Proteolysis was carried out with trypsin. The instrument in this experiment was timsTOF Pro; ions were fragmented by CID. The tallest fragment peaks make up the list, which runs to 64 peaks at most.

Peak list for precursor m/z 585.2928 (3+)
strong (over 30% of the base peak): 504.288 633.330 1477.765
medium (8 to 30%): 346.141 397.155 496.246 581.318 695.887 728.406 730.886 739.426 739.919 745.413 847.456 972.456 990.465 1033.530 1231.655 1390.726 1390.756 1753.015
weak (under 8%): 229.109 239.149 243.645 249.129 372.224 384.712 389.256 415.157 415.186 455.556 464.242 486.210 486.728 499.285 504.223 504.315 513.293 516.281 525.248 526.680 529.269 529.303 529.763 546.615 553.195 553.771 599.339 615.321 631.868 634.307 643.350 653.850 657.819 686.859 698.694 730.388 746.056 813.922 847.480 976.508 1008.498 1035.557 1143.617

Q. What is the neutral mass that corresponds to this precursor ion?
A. A neutral mass of 1752.857 Da follows from (m/z − 1.00728) × 3.

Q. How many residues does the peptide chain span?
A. It has 16 residues.

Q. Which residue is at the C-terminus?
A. Arginine, written R.

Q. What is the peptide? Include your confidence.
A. EFSSAAKGETLEDTIR
Match confidence: 0.99
Runners-up: none found

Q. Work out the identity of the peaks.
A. 243.645 y4-H2O^2; 249.129 a2; 346.141 b3-H2O; 372.224 y3-NH3; 389.256 y3; 504.288 y4; 581.318 y10^2; 615.321 y5-H2O; 633.330 y5; 643.350 y12-H2O^2; 686.859 y13-H2O^2; 728.406 y6-H2O; 730.388 y14-H2O^2; 730.886 y14-H2O^2 isotope; 847.456 y7; 976.508 y8; 990.465 b10-H2O; 1033.530 y9; 1143.617 y10-H2O; 1390.726 y13; 1477.765 y14

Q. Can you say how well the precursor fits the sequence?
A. Taking 585.2916 as the calculated m/z, the error equals +2.0 ppm.

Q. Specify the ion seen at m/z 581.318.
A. Peak at m/z 581.318, assigned y10^2: the last 10 residues (KGETLEDTIR), charge 2+.